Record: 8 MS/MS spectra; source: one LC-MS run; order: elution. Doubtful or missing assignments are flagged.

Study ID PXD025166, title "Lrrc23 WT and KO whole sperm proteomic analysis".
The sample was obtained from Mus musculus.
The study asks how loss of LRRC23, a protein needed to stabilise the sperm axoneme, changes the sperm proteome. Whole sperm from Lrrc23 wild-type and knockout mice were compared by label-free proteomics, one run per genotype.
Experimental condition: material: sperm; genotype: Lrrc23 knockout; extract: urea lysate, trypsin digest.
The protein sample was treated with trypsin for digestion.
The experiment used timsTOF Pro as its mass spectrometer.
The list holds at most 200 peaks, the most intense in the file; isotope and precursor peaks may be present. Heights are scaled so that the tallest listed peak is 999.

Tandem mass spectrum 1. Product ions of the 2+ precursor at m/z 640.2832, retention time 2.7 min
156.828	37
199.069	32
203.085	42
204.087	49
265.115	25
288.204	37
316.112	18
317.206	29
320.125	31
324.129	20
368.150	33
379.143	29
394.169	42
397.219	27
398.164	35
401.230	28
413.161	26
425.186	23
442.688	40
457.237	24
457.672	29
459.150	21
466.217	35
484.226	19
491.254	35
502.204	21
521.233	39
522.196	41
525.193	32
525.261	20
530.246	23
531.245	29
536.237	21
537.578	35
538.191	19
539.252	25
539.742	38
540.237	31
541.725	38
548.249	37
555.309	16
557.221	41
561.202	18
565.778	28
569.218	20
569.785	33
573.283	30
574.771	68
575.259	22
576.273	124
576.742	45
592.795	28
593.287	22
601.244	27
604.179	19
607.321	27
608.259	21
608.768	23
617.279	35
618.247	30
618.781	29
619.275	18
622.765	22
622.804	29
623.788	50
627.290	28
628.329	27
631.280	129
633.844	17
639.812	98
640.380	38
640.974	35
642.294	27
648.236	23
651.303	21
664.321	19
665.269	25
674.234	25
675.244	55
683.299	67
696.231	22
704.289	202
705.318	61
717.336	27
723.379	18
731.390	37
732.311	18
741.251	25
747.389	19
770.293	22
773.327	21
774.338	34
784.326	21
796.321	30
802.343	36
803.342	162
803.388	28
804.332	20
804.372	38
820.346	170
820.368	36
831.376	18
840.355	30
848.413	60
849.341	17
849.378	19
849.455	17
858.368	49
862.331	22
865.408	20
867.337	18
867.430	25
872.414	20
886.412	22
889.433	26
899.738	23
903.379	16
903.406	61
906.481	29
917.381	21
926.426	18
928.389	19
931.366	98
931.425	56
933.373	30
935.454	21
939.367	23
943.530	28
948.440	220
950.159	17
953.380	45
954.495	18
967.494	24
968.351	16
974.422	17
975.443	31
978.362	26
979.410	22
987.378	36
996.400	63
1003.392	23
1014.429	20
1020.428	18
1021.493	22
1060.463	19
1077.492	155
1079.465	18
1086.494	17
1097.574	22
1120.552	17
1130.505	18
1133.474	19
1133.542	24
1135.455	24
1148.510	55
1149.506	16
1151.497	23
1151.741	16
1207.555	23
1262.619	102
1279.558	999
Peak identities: 576.273 y4, 705.318 y5, 820.346 y6, 948.440 y7, 1077.492 y8, 539.252 y8²⁺, 1148.510 y9, 574.771 y9²⁺, 203.085 b2, 575.259 b5, 704.289 b6, 996.400 b8, 1133.474 b9, 802.343 y6-H2O, 931.425 y7-NH3, 466.217 y7-NH3²⁺, 1060.463 y8-NH3, 530.246 y8-H2O²⁺, 1130.505 y9-H2O, 849.341 b7-H2O, 631.280 precursor-H2O²⁺, 1279.558 precursor, 536.237 internal KDEY, 1149.506 y9+i
Ranked matches:
1) MAEKDEYEHK: 99%
Calculated monoisotopic mass: 1278.5551 Da; Precursor mass error: -2.5 ppm; Matched intensity: 39%; Neutral mass: 1278.552 Da

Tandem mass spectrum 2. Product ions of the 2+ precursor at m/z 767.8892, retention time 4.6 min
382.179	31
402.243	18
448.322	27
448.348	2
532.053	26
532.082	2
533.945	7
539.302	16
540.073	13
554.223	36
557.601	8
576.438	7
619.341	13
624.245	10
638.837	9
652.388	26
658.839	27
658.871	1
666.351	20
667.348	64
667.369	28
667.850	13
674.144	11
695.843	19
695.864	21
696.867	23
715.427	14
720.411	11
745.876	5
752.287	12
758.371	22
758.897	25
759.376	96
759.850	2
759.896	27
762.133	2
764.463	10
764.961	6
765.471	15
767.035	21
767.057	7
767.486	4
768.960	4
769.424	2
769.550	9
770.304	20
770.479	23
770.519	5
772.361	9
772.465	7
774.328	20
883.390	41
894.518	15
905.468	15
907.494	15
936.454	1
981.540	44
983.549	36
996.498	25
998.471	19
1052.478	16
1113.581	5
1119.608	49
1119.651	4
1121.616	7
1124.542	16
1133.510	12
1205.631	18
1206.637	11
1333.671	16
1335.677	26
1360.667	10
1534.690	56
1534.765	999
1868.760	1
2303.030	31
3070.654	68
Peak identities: 402.243 y3, 539.302 y4, 652.388 y5, 765.471 y6, 894.518 y7, 981.540 y8, 1205.631 y10, 638.837 y11²⁺, 1333.671 y12, 667.348 y12²⁺, 695.864 y13²⁺, 554.223 b6, 770.304 b8, 883.390 b9, 1133.510 b11, 1360.667 b13, 658.839 y12-NH3²⁺, 752.287 b8-H2O, 758.897 precursor-H2O²⁺, 759.376 precursor-NH3²⁺, 1534.765 precursor, 667.850 y12²⁺+i, 1206.637 y10+i
Ranked matches:
1) (cam)-SGGASHSELIHNLR: 65%
Neutral mass: 1533.764 Da

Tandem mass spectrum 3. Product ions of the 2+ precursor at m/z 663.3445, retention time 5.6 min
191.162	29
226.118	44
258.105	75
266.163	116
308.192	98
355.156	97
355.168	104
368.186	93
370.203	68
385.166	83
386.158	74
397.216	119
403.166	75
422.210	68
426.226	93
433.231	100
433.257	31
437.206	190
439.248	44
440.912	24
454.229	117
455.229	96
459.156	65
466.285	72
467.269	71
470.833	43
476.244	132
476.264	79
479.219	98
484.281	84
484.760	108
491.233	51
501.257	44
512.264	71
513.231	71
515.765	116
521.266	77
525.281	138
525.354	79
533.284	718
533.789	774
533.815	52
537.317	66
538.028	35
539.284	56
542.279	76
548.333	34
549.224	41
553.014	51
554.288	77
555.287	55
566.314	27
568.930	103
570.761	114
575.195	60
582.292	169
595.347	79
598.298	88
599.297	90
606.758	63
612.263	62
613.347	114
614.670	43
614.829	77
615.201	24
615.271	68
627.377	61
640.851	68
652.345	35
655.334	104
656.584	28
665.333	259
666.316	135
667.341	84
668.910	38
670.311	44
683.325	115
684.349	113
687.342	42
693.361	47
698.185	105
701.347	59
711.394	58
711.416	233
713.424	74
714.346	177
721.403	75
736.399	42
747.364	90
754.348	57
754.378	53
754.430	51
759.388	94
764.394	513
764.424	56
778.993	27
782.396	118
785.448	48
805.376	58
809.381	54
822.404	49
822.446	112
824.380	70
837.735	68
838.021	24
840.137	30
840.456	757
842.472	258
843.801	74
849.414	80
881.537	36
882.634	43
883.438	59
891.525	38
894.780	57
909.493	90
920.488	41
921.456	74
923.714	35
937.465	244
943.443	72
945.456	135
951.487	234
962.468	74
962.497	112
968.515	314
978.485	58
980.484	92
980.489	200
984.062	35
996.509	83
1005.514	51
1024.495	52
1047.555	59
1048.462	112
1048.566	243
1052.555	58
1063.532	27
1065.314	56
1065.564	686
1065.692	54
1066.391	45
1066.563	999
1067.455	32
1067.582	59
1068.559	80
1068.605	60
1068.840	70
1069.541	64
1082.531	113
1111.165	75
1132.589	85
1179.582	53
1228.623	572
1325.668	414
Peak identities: 484.281 y4, 711.416 y7, 840.456 y8, 968.515 y9, 484.760 y9²⁺, 1065.564 y10, 533.284 y10²⁺, 1228.623 y11, 614.829 y11²⁺, 615.271 b5, 714.346 b6, 943.443 b9, 1179.582 b11, 466.285 y4-H2O, 467.269 y4-NH3, 537.317 y5-H2O, 822.446 y8-H2O, 951.487 y9-NH3, 476.244 y9-NH3²⁺, 1047.555 y10-H2O, 754.348 b7-NH3, 824.380 b8-H2O, 1024.495 b10-H2O, 454.229 internal PQEV, 533.789 y10²⁺+i
Ranked matches:
1) PYPQEVGATVHK: 99%
Calculated monoisotopic mass: 1324.6776 Da; Precursor mass error: -2.3 ppm; Matched intensity: 33%; From protein: Ferrochelatase, mitochondrial (Fech, P22315); Neutral mass: 1324.674 Da

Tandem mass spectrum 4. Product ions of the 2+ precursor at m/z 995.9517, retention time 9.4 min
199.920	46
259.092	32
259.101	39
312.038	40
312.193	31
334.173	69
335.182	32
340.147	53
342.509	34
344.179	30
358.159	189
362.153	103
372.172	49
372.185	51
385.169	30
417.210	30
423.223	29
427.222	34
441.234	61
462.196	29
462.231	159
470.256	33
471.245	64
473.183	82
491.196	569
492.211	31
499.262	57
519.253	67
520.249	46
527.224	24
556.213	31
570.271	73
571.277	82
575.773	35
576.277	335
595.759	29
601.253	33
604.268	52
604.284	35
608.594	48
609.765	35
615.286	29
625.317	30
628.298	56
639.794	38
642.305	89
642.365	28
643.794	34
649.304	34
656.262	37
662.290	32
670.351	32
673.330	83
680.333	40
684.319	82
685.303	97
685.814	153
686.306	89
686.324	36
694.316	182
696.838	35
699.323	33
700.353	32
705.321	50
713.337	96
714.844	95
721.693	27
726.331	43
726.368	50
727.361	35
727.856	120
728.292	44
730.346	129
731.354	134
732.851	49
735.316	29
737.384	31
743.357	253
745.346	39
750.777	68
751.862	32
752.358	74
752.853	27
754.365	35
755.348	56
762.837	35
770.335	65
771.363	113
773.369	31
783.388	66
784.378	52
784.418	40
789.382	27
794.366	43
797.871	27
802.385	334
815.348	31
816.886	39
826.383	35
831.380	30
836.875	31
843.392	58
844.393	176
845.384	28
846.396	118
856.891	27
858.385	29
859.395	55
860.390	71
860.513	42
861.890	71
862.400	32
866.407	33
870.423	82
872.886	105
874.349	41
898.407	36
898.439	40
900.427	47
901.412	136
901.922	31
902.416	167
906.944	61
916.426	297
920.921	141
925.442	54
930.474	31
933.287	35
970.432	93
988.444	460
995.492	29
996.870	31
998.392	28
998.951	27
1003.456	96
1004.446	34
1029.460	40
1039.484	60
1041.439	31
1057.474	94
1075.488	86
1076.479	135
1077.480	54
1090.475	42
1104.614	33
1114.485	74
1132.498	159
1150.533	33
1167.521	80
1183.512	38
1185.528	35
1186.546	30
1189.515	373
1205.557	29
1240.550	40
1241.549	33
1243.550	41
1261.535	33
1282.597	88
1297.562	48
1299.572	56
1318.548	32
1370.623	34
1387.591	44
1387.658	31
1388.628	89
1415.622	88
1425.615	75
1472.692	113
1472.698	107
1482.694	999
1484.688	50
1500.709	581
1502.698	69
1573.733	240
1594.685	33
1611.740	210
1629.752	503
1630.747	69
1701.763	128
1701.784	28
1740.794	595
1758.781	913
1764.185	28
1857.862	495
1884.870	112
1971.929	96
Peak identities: 362.153 y3, 491.196 y4, 604.284 y5, 705.321 y6, 802.385 y7, 859.395 y8, 916.426 y9, 1003.456 y10, 1090.475 y11, 1261.535 y14, 1318.548 y15, 1415.622 y16, 334.173 b2, 462.231 b3, 519.253 b4, 576.277 b5, 673.330 b6, 730.346 b7, 844.393 b9, 901.412 b10, 988.444 b11, 1075.488 b12, 1132.498 b13, 1189.515 b14, 1387.591 b16, 1500.709 b17, 1629.752 b18, 1758.781 b19, 1857.862 b20, 473.183 y4-H2O, 784.378 y7-H2O, 898.407 y9-H2O, 1243.550 y14-H2O, 713.337 b7-NH3, 770.335 b8-NH3, 826.383 b9-H2O, 970.432 b11-H2O, 1057.474 b12-H2O, 1114.485 b13-H2O, 1482.694 b17-H2O, 1611.740 b18-H2O, 1740.794 b19-H2O, 1472.698 a17, 259.092 internal EE, 259.101 internal GGGS, 312.193 internal PTI, 340.147 internal EEV-H2O, 344.179 internal TIE, 358.159 internal EEV, 372.172 internal IEE, 441.234 internal PTIE, 471.245 internal IEEV, 570.271 internal PTIEE, 1630.747 b18+i
Ranked matches:
1) (cam)-LYQGGPGGGGSSGGPTIEEVD: 45%
Neutral mass: 1989.889 Da

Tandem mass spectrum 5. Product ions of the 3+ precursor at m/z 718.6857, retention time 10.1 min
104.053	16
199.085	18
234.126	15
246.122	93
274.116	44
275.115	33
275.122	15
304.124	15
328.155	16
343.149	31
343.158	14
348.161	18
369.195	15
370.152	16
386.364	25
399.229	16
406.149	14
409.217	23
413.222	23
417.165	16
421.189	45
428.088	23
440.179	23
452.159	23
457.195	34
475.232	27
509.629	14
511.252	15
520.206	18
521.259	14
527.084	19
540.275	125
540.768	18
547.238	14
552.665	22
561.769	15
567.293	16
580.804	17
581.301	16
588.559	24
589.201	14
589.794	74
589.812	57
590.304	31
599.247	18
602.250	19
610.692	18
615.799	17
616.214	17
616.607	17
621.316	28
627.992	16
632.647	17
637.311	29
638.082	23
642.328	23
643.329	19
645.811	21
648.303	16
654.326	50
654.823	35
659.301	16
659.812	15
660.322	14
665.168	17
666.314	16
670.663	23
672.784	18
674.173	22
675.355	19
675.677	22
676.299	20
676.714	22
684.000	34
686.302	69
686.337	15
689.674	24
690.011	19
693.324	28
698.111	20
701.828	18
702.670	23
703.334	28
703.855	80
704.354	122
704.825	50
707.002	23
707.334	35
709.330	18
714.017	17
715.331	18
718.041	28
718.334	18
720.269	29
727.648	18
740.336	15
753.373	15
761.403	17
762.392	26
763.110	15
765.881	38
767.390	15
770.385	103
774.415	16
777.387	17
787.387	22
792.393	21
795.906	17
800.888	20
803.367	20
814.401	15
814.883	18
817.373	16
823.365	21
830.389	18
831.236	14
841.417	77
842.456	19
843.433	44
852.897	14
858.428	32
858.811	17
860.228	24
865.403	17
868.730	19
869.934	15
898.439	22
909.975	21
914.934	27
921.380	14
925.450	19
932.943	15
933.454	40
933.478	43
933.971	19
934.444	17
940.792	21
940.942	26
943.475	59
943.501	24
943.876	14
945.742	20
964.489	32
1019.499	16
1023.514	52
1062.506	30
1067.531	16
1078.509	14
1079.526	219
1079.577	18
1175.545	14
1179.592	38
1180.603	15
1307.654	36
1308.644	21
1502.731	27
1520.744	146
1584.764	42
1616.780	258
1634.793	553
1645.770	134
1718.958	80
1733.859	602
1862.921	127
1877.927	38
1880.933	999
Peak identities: 413.222 y3, 642.328 y5, 770.385 y6, 841.417 y7, 1079.526 y9, 540.275 y9²⁺, 589.812 y10²⁺, 1307.654 y11, 654.326 y11²⁺, 703.855 y12²⁺, 1520.744 y13, 1634.793 y14, 1733.859 y15, 1880.933 y16, 689.674 y17³⁺, 274.116 b2, 421.189 b3, 753.373 y6-NH3, 925.450 y8-NH3, 1062.506 y9-NH3, 580.804 y10-H2O²⁺, 645.811 y11-NH3²⁺, 1502.731 y13-H2O, 1616.780 y14-H2O, 858.428 y15-H2O²⁺, 1862.921 y16-H2O, 830.389 b7-NH3, 648.303 b11-H2O²⁺, 246.122 a2, 343.158 internal NVE, 409.217 internal VHTA, 275.122 b2+i, 581.301 y10-H2O²⁺+i, 643.329 y5+i, 654.823 y11²⁺+i, 690.011 y17³⁺+i, 704.354 y12²⁺+i
Ranked matches:
1) SWFVNNVEVHTAQTQTHR: 99%
Calculated monoisotopic mass: 2153.0402 Da; Precursor mass error: -2.3 ppm; Matched intensity: 58%; Neutral mass: 2153.035 Da

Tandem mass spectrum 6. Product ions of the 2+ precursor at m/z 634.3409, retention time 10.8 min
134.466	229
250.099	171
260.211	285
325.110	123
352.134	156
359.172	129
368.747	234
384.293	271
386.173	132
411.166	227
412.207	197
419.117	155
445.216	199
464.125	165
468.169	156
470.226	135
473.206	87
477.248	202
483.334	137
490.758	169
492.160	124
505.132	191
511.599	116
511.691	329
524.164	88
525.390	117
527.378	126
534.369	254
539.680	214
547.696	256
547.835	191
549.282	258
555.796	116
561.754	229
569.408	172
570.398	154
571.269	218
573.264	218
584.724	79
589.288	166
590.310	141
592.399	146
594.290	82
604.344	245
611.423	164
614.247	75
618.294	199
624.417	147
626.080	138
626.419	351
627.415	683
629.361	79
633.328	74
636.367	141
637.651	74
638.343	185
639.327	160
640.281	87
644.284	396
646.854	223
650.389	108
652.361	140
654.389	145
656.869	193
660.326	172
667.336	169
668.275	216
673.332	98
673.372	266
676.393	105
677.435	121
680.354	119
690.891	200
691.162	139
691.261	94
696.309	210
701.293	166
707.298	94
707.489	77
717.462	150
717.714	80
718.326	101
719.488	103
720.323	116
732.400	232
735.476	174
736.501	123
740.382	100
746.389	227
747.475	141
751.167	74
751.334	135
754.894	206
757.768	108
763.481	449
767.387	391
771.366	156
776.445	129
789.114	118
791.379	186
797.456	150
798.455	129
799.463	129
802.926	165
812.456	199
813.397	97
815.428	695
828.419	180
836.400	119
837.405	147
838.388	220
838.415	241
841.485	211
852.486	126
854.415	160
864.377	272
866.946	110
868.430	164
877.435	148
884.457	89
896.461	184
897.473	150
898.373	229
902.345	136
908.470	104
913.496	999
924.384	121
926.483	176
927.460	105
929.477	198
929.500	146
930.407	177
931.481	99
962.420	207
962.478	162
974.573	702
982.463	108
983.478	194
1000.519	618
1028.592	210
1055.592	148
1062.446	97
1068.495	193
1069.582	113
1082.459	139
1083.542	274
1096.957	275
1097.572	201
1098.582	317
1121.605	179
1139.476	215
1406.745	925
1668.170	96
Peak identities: 629.361 y6, 815.428 y7, 929.477 y8, 1000.519 y9, 1097.572 y10, 549.282 y10²⁺, 639.327 b5, 740.382 b6, 854.415 b7, 983.478 y9-NH3, 836.400 b7-H2O, 837.405 b7-NH3
Ranked matches:
1) (cam)-IPANWTNPLGK: 35%
Neutral mass: 1266.667 Da

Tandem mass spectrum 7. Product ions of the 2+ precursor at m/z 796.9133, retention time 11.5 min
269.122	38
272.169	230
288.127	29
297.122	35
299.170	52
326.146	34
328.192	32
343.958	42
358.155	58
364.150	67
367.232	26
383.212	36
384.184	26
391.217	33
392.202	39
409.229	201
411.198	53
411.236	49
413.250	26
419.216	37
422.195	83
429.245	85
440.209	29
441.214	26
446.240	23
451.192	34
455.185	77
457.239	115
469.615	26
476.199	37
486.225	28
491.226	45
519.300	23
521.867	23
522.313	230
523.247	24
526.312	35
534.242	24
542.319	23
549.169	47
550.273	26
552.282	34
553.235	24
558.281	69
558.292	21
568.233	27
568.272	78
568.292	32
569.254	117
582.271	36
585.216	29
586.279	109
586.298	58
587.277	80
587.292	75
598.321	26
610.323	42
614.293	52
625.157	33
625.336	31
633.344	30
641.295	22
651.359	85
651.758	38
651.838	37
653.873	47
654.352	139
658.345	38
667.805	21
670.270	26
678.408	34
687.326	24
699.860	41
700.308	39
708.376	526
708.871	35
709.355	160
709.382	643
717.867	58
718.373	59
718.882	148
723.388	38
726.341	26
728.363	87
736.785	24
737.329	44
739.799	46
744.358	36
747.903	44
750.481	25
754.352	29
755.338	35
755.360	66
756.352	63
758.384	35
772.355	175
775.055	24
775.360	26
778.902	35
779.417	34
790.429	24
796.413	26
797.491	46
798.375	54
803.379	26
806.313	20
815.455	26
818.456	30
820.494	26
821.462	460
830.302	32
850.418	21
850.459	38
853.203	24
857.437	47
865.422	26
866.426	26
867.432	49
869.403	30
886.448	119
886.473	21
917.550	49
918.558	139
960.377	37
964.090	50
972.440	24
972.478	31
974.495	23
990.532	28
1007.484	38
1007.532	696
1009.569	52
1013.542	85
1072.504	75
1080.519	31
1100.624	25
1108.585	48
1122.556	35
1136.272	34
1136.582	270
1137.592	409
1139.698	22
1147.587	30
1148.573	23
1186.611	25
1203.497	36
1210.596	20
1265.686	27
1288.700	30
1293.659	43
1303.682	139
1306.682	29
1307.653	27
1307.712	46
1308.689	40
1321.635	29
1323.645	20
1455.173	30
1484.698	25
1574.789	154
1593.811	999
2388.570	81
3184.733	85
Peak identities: 272.169 y2, 409.229 y3, 522.313 y4, 651.359 y5, 708.376 y6, 821.462 y7, 411.236 y7²⁺, 1007.532 y8, 1136.582 y9, 625.336 y10²⁺, 1306.682 y11, 717.867 y12²⁺, 457.239 b5, 586.279 b6, 772.355 b7, 1321.635 b12, 391.217 y3-H2O, 392.202 y3-NH3, 633.344 y5-H2O, 709.355 y12-NH3²⁺, 269.122 b3-H2O, 326.146 b4-H2O, 440.209 b5-NH3, 568.272 b6-H2O, 569.254 b6-NH3, 754.352 b7-H2O, 755.338 b7-NH3, 867.432 b8-H2O, 429.245 a5, 1293.659 a12, 299.170 internal QGL, 587.277 b6+i, 718.373 y12²⁺+i
Ranked matches:
1) TGQGLEWIGEIHPR: 75%
Neutral mass: 1591.812 Da

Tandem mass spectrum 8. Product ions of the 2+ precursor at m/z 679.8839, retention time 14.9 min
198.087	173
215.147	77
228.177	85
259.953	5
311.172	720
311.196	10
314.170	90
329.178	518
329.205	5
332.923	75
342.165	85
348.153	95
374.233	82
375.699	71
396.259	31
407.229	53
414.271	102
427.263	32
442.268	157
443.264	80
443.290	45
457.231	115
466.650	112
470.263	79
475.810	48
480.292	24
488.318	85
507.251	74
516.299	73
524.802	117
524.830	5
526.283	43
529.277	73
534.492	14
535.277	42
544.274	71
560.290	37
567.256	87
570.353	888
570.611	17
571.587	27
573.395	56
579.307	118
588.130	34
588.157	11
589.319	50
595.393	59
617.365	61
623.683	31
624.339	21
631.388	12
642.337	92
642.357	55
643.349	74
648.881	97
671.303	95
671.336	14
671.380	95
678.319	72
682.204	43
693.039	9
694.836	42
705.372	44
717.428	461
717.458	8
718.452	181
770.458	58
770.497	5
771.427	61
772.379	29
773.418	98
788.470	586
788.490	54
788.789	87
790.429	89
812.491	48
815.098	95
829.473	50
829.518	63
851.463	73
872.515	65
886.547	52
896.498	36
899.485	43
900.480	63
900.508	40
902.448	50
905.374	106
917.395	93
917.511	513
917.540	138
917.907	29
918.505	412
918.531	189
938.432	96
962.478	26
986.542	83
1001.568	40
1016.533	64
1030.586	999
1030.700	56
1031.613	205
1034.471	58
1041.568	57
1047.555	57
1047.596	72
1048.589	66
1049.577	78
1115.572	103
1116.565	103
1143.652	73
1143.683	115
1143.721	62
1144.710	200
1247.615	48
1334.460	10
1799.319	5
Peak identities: 374.233 y4, 570.353 y6, 717.428 y7, 788.470 y8, 917.511 y9, 1030.586 y10, 1143.683 y11, 329.178 b3, 442.268 b4, 642.337 b6, 771.427 y8-NH3, 899.485 y9-H2O, 900.480 y9-NH3, 198.087 b2-H2O, 311.172 b3-H2O, 624.339 b6-H2O, 414.271 a4, 671.380 precursor-NH3²⁺, 314.170 internal IEA, 348.153 internal EAF
Ranked matches:
1) (cam)-GTLIEAFPVLGGK: 70%
Neutral mass: 1357.753 Da